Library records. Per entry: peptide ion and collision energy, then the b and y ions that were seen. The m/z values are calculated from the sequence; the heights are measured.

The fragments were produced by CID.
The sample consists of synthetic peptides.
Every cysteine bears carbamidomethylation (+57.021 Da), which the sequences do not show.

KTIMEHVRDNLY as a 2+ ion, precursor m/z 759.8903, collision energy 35
230.150  0.8 <b2> | 295.165  1.8 <y2> | 343.234  3.0 <b3>
390.206  0.4 <y6(2+)> | 409.208  0.8 <y3> | 458.735  2.1 <y7(2+)>
474.274  1.9 <b4> | 498.276  3.2 <b8(2+)> | 523.257  0.6 <y8(2+)>
524.235  1.8 <y4> | 555.790  8.0 <b9(2+)> | 588.777  3.3 <y9(2+)>
603.317  10.0 <b5> | 612.811  17.6 <b10(2+)> | 645.319  14.5 <y10(2+)>
669.353  100.0 <b11(2+)> | 680.336  25.0 <y5> | 695.843  39.9 <y11(2+)>
740.376  8.6 <b6> | 779.405  14.1 <y6> | 839.444  14.8 <b7>
916.464  37.4 <y7> | 995.545  5.0 <b8> | 1045.506  17.8 <y8>
1110.572  12.8 <b9> | 1176.547  15.2 <y9> | 1224.615  1.5 <b10>
1289.631  9.0 <y10> | 1337.699  2.0 <b11> | 1390.678  5.5 <y11>

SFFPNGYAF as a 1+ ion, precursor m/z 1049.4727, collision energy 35
382.176  0.5 <b3> | 400.187  0.4 <y3> | 457.208  0.9 <y4>
479.229  0.4 <b4> | 571.251  0.6 <y5> | 593.272  1.4 <b5>
650.293  13.1 <b6> | 668.304  100.0 <y6> | 813.357  44.0 <b7>
815.372  62.6 <y7> | 884.394  43.9 <b8> | 962.441  0.4 <y8>

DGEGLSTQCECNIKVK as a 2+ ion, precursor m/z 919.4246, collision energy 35
302.098  0.8 <b3> | 359.120  2.8 <b4> | 374.276  8.1 <y3>
472.204  3.5 <b5> | 487.360  3.7 <y4> | 525.757  0.5 <y8(2+)>
559.236  2.2 <b6> | 589.786  1.3 <y9(2+)> | 601.403  4.9 <y5>
640.310  3.9 <y10(2+)> | 660.284  2.7 <b7> | 683.826  20.5 <y11(2+)>
740.368  7.9 <y12(2+)> | 761.434  12.8 <y6> | 768.879  26.0 <y13(2+)>
788.342  6.8 <b8> | 833.400  8.7 <y14(2+)> | 846.372  7.8 <b15(2+)>
861.911  100.0 <y15(2+)> | 890.476  11.7 <y7> | 948.373  1.6 <b9>
1050.507  28.0 <y8> | 1077.415  3.5 <b10> | 1178.566  14.9 <y9>
1237.446  2.4 <b11> | 1279.613  20.9 <y10> | 1351.489  3.1 <b12>
1366.645  33.3 <y11> | 1464.573  12.5 <b13> | 1479.729  1.3 <y12>
1536.751  1.3 <y13> | 1592.668  1.8 <b14> | 1691.736  5.2 <b15>